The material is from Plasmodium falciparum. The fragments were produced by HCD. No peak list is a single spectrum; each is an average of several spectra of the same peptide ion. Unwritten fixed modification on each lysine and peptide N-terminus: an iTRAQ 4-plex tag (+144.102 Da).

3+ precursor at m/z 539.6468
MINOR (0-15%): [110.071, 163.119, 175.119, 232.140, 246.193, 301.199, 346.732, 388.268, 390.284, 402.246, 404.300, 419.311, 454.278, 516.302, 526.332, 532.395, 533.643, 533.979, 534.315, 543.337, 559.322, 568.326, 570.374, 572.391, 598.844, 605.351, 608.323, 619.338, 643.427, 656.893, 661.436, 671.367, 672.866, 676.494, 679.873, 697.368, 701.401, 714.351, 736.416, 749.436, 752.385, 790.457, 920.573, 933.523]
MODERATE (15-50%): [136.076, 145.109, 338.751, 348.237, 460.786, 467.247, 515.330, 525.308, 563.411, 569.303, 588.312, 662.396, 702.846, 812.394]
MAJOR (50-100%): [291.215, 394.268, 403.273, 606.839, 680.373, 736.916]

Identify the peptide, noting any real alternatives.
IFYEDELKK [0.99]

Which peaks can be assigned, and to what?
y1	291.215
y2	563.411
y3	676.494
y3 2+	338.751
y4 2+	403.273
y5	920.573
y5 2+	460.786
y6 2+	525.308
y7 2+	606.839
y8 2+	680.373
b3	568.326
b4	697.368
b5	812.394
y4-H2O 2+	394.268
y6-H2O 2+	516.302
y8-H2O 2+	671.367
p-H2O 3+	533.643
int(ELK)	515.330
imm Y	136.076
intact tag	145.109
p-H2O 3+ M+1	533.979
p-H2O 3+ M+2	534.315

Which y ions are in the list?
y1, y2, y3, y4, y5, y6, y7 and y8.